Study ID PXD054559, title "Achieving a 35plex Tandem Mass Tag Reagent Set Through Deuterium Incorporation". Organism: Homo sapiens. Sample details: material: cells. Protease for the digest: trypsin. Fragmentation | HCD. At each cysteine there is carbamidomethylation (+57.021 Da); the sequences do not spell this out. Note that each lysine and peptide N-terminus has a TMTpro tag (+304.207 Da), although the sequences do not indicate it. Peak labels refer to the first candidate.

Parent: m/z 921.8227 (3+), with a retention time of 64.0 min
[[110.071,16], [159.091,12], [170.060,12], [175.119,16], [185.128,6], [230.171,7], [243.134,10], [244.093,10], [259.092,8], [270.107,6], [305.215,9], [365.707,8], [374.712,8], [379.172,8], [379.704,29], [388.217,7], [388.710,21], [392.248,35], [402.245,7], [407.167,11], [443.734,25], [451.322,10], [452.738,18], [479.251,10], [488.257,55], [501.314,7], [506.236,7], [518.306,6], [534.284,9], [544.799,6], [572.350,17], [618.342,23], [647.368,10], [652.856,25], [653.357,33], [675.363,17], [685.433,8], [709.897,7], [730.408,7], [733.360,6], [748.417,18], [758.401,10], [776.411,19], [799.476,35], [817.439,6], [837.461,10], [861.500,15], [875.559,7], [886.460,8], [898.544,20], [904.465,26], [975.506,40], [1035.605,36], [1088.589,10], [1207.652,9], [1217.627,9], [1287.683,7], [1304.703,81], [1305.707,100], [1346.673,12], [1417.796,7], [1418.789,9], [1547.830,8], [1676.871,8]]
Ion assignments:
175.119 y1
402.245 y3
501.314 y4
572.350 y5
685.433 y6
799.476 y7
898.544 y8
1035.605 y9
518.306 y9++
1207.652 y11
1304.703 y12
652.856 y12++
1417.796 y13
392.248 b1
618.342 b3
675.363 b4
776.411 b5
904.465 b6
975.506 b7
1088.589 b8
1217.627 b9
1346.673 b10
1287.683 y12-NH3
758.401 b5-H2O
886.460 b6-H2O
647.368 a4
748.417 a5
185.128 internal AL
243.134 internal LE
259.092 internal EE
270.107 internal PGD
407.167 internal PGDH
506.236 internal PGDHV
110.071 immonium H
305.215 cleaved tag
653.357 y12++ M+1
1305.707 y12 M+1
1418.789 y13 M+1
Peptide matches:
* SPEGTQALEELPGDHVNIAVQVR (prob. 99%)
Theoretical neutral mass: 2762.4524 Da
Error: -2.2 ppm
Share of listed intensity explained: 69%
Backbone bonds with an ion: 19 of 22
Neutral mass: 2762.446 Da